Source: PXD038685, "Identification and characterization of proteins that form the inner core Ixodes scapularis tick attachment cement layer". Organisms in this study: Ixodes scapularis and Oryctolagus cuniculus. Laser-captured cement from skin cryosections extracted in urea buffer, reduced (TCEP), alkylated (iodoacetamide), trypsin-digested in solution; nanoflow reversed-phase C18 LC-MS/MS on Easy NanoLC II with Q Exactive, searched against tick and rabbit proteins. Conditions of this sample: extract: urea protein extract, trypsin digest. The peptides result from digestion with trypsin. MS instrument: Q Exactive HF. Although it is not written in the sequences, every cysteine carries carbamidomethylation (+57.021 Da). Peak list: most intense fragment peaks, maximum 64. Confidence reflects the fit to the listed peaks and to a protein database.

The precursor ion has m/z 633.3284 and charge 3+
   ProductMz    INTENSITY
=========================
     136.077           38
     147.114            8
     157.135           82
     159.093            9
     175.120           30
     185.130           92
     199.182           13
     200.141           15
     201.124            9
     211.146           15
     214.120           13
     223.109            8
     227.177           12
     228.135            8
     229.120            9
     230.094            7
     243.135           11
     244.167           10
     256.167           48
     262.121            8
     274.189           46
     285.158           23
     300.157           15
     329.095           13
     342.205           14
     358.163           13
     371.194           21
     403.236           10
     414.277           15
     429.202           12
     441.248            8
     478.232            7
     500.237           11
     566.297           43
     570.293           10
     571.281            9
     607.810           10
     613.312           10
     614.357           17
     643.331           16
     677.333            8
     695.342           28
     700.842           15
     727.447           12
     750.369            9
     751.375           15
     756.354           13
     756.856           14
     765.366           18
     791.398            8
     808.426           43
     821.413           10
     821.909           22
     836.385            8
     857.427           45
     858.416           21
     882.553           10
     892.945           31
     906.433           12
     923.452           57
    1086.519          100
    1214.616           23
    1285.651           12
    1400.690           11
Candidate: IAALEDAKYDLEYEVR
Estimated confidence: 99%
Also possible: none found
PTMs: none | Formula: C85H132N20O29 | Calculated monoisotopic mass: 1896.9469 Da | Matched intensity: 72% | Bond coverage: 15 of 15 | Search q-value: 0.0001 | Protein match: Troponin I (IscW_ISCW023443, B7QKT0)
Peak annotations:
136.077  imm. Y
157.135  a2
175.120  y1
185.130  b2
200.141  int(AK)
201.124  int(DL-28)
229.120  int(DL)
243.135  int(LE)
256.167  b3
274.189  y2
358.163  int(LED)
403.236  y3
429.202  int(ALED)
478.232  int(DAKY)
566.297  y4
607.810  y9(2+)
643.331  y10(2+)
677.333  y5-18
695.342  y5
700.842  y11(2+)
756.354  y12-18(2+)
756.856  y12-17(2+)
765.366  y12(2+)
791.398  y6-17
808.426  y6
821.909  y13(2+)
857.427  y14(2+)
892.945  y15(2+)
906.433  y7-17
923.452  y7
1086.519  y8
1214.616  y9
1285.651  y10
1400.690  y11